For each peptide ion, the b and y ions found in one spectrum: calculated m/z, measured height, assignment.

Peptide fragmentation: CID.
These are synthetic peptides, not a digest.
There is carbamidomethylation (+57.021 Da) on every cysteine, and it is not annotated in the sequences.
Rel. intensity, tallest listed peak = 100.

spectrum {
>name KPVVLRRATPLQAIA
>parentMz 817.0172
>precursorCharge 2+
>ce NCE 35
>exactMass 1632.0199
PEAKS
* (325.223,3) b3
* (402.235,2) y4
* (424.292,5) b4
* (425.293,1) b7++
* (460.811,1) b8++
* (511.335,3) b9++
* (515.319,2) y5
* (537.376,7) b5
* (605.375,3) y11++
* (612.372,12) y6
* (616.404,27) b11++
* (654.909,7) y12++
* (680.433,45) b12++
* (693.477,53) b6
* (704.443,7) y13++
* (713.419,7) y7
* (715.951,69) b13++
* (752.970,34) y14++
* (772.493,100) b14++
* (784.456,6) y8
* (849.578,8) b7
* (920.615,6) b8
* (940.557,18) y9
* (1021.663,3) b9
* (1096.659,5) y10
* (1118.716,2) b10
* (1209.743,2) y11
* (1231.800,2) b11
* (1308.811,1) y12
* (1359.858,1) b12
* (1407.879,1) y13
* (1430.895,1) b13
}

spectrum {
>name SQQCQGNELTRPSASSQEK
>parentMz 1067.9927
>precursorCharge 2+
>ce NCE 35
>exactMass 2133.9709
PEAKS
* (344.156,2) b3
* (404.214,2) y3
* (491.246,8) y4
* (495.254,1) y9++
* (504.187,5) b4
* (578.278,16) y5
* (602.320,1) y11++
* (632.246,3) b5
* (649.315,12) y6
* (651.796,1) b11++
* (666.841,1) y12++
* (689.267,3) b6
* (700.323,6) b12++
* (723.863,1) y13++
* (736.347,4) y7
* (743.839,1) b13++
* (752.374,4) y14++
* (779.357,3) b14++
* (803.310,3) b7
* (816.403,13) y15++
* (833.400,88) y8
* (866.389,1) b16++
* (896.418,32) y16++
* (930.419,5) b17++
* (932.353,9) b8
* (960.447,28) y17++
* (989.501,43) y9
* (994.940,25) b18++
* (1024.477,5) y18++
* (1045.437,7) b9
* (1090.549,36) y10
* (1146.484,4) b10
* (1203.633,33) y11
* (1302.586,100) b11
* (1332.675,15) y12
* (1399.638,2) b12
* (1446.718,10) y13
* (1486.670,17) b13
* (1503.740,33) y14
* (1557.707,18) b14
* (1631.798,8) y15
* (1644.740,10) b15
* (1731.771,9) b16
* (1791.829,7) y16
* (1859.830,6) b17
* (1919.888,1) y17
* (1988.873,3) b18
}

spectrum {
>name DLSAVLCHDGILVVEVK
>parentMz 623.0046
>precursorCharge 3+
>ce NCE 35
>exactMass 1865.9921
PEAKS
* (188.116,1) y3++
* (229.118,11) b2
* (246.181,4) y2
* (287.184,1) y5++
* (316.150,5) b3
* (343.726,11) y6++
* (375.224,4) y3
* (387.187,3) b4
* (400.268,2) y7++
* (448.718,2) b8++
* (474.292,21) y4
* (486.256,10) b5
* (486.292,10) y9++
* (506.232,3) b9++
* (534.743,9) b10++
* (554.822,8) y10++
* (573.361,37) y5
* (599.340,11) b6
* (634.837,14) y11++
* (647.827,18) b12++
* (686.445,49) y6
* (691.379,32) y12++
* (697.361,27) b13++
* (740.913,48) y13++
* (746.895,13) b14++
* (759.371,6) b7
* (776.432,42) y14++
* (799.529,3) y7
* (811.416,33) b15++
* (819.948,100) y15++
* (856.550,5) y8
* (860.951,9) b16++
* (876.490,1) y16++
* (896.429,1) b8
* (971.577,2) y9
* (1011.456,1) b9
* (1068.478,9) b10
* (1108.636,1) y10
* (1181.562,10) b11
* (1268.667,1) y11
* (1294.646,1) b12
* (1381.751,1) y12
* (1393.714,1) b13
* (1492.783,1) b14
}

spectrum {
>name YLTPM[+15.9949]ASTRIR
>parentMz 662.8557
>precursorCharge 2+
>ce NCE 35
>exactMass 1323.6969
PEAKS
* (277.155,25) b2
* (288.203,10) y2
* (352.214,3) y6++
* (378.202,22) b3
* (425.732,2) y7++
* (444.304,16) y3
* (474.258,60) y8++
* (475.255,16) b4
* (519.258,6) b9++
* (524.782,33) y9++
* (545.352,19) y4
* (581.324,8) y10++
* (622.291,79) b5
* (632.384,100) y5
* (693.328,6) b6
* (703.421,12) y6
* (780.360,17) b7
* (850.456,2) y7
* (881.407,2) b8
* (947.509,17) y8
* (1037.508,6) b9
* (1048.557,5) y9
* (1150.593,21) b10
* (1161.641,3) y10
}

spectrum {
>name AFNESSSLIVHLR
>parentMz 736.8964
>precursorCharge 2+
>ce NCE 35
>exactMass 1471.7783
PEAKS
* (219.113,1) b2
* (288.203,16) y2
* (333.156,4) b3
* (419.269,1) y7++
* (425.262,70) y3
* (462.198,10) b4
* (506.301,7) y9++
* (524.330,100) y4
* (549.230,8) b5
* (570.822,5) y10++
* (593.299,2) b11++
* (627.844,68) y11++
* (636.262,5) b6
* (637.414,62) y5
* (649.841,3) b12++
* (701.378,11) y12++
* (723.294,4) b7
* (750.498,24) y6
* (836.378,9) b8
* (837.531,38) y7
* (924.562,52) y8
* (949.463,21) b9
* (1011.595,77) y9
* (1048.531,16) b10
* (1140.637,20) y10
* (1185.590,18) b11
* (1254.680,11) y11
* (1298.674,19) b12
}

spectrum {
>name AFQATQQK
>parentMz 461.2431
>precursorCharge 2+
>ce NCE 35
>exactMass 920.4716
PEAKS
* (147.113,17) y1
* (219.113,39) b2
* (275.171,20) y2
* (288.161,8) y5++
* (347.171,50) b3
* (352.190,100) y6++
* (403.230,28) y3
* (418.208,46) b4
* (425.725,28) y7++
* (504.278,44) y4
* (519.256,19) b5
* (575.315,98) y5
* (647.315,22) b6
* (703.373,98) y6
* (775.373,19) b7
}

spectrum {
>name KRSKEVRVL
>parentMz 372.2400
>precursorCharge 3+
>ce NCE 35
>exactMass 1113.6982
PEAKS
* (132.102,17) y1
* (186.621,2) b3++
* (194.139,1) y3++
* (231.170,4) y2
* (243.674,3) y4++
* (250.669,46) b4++
* (285.203,2) b2
* (308.195,7) y5++
* (315.190,25) b5++
* (364.724,6) b6++
* (372.235,5) b3
* (372.242,5) y6++
* (387.271,31) y3
* (415.758,11) y7++
* (442.775,6) b7++
* (486.340,100) y4
* (493.809,53) y8++
* (500.330,23) b4
* (615.382,56) y5
* (629.373,3) b5
* (728.441,1) b6
* (743.477,1) y6
* (830.509,1) y7
}

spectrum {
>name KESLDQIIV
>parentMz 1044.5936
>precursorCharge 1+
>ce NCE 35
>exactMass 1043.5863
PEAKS
* (345.177,1) b3
* (458.261,2) b4
* (472.313,1) y4
* (573.288,23) b5
* (700.424,1) y6
* (701.346,10) b6
* (787.456,1) y7
* (814.430,62) b7
* (916.499,1) y8
* (927.515,100) b8
}

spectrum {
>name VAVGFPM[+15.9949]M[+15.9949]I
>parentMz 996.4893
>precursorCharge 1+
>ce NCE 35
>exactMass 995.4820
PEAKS
* (279.137,1) y2
* (327.203,1) b4
* (426.173,2) y3
* (474.271,1) b5
* (523.225,100) y4
* (571.324,1) b6
* (670.294,7) y5
* (718.359,3) b7
* (727.315,15) y6
* (826.384,29) y7
* (865.395,9) b8
* (897.421,1) y8
}

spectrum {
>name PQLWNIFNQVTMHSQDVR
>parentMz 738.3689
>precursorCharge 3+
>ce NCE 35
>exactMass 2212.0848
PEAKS
* (226.119,10) b2
* (259.140,1) y4++
* (274.187,42) y2
* (339.203,12) b3
* (371.186,4) y6++
* (389.214,2) y3
* (436.706,2) y7++
* (487.230,4) y8++
* (517.273,4) y4
* (525.282,7) b4
* (604.305,20) y5
* (639.325,8) b5
* (657.815,9) y11++
* (731.349,18) y12++
* (741.364,1) y6
* (752.409,7) b6
* (805.401,8) b13++
* (844.912,31) y14++
* (848.917,4) b14++
* (872.404,10) y7
* (899.477,5) b7
* (937.952,56) y15++
* (970.460,100) b16++
* (973.452,14) y8
* (994.494,96) y16++
* (1013.520,3) b8
* (1019.994,5) b17++
* (1058.523,6) y17++
* (1072.520,3) y9
* (1141.579,4) b9
* (1200.579,2) y10
* (1240.647,3) b10
* (1314.622,1) y11
* (1341.695,1) b11
* (1461.690,2) y12
* (1609.794,1) b13
* (1696.826,1) b14
}